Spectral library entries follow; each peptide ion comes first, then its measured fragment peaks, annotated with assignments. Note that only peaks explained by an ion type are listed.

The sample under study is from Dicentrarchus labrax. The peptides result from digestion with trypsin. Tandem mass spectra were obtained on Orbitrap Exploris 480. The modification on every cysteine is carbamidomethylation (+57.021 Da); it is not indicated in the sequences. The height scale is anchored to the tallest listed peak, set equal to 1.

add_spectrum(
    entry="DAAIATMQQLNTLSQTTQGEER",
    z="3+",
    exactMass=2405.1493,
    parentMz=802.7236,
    mzs=[159.08, 175.12, 187.07, 258.11, 304.16, 343.20, 371.19, 433.20, 442.24, 490.23, 618.29, 719.33, 820.38, 930.44, 948.44, 1017.46, 1018.46, 1035.47, 1148.56, 1249.60, 1346.63, 1363.64],
    intensities=[0.344, 0.235, 0.622, 1.000, 0.137, 0.098, 0.247, 0.122, 0.097, 0.254, 0.160, 0.374, 0.457, 0.124, 0.253, 0.133, 0.140, 0.932, 0.192, 0.138, 0.099, 0.207],
    ann=["a2", "y1", "b2", "b3", "y2", "a4", "b4", "y3", "b5", "y4", "y5", "y6", "y7", "b9", "y8", "y9-H2O", "y9-NH3", "y9", "y10", "y11", "y12-NH3", "y12"]
)
How sure: very high, 99%